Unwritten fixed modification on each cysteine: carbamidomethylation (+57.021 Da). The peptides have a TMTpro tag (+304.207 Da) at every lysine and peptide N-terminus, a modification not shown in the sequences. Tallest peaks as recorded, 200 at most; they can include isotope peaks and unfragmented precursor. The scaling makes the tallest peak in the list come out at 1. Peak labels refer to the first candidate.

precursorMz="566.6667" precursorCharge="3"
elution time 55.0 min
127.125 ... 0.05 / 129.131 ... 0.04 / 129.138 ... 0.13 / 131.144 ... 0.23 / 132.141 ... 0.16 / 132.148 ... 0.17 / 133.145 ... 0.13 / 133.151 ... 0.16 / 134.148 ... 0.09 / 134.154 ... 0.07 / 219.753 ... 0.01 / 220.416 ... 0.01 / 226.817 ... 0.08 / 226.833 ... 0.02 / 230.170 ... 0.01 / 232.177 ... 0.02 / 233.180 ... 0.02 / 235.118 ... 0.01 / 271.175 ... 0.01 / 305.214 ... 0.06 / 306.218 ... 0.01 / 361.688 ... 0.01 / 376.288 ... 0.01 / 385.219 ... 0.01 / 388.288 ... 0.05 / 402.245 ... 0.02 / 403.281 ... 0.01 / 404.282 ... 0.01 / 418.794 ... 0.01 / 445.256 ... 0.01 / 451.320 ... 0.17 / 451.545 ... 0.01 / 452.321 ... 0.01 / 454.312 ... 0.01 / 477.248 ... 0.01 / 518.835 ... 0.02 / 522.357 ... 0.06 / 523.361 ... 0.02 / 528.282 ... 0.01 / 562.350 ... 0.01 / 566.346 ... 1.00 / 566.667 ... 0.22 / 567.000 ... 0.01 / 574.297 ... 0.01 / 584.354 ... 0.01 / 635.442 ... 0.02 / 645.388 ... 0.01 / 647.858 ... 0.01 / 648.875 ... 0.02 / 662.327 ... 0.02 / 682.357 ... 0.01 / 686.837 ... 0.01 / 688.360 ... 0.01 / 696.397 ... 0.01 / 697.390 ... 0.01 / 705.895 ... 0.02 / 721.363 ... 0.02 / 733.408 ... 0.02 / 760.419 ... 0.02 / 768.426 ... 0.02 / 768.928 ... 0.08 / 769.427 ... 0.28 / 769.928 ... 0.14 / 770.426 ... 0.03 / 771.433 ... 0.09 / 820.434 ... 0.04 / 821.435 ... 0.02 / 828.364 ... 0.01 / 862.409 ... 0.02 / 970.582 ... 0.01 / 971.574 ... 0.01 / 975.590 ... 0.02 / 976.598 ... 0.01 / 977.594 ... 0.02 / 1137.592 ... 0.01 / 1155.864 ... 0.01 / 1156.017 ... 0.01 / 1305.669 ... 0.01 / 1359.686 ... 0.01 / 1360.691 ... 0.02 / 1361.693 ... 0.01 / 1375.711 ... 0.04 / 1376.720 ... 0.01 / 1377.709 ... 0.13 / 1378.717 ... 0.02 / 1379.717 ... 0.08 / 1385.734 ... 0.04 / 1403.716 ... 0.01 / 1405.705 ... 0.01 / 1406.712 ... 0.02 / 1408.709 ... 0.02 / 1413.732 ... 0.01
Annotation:
402.245 y3
662.327 y5
862.409 y7
647.858 y8²⁺
404.282 b1
418.794 b2²⁺
454.312 b3²⁺
518.835 b4²⁺
584.354 b5²⁺
648.875 b6²⁺
705.895 b7²⁺
271.175 y2-NH3
385.219 y3-NH3
697.390 b7-NH3²⁺
376.288 a1
566.667 p³⁺
305.214 tag ion
127.125 reporter ion
129.131 reporter ion
129.138 reporter ion
131.144 reporter ion
132.141 reporter ion
132.148 reporter ion
133.145 reporter ion
133.151 reporter ion
134.148 reporter ion
134.154 reporter ion
306.218 tag ion+i
567.000 p³⁺+i
Shortlist: {"VKAEMENLR": 0.90}
Modified residues: only the fixed ones; Theoretical neutral mass: 1696.9791 Da; Share of listed intensity explained: 38%; Order not fixed by the main ion series: L8-R9

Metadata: Proteins were digested with trypsin. Tandem mass spectra were obtained on Orbitrap Fusion Lumos.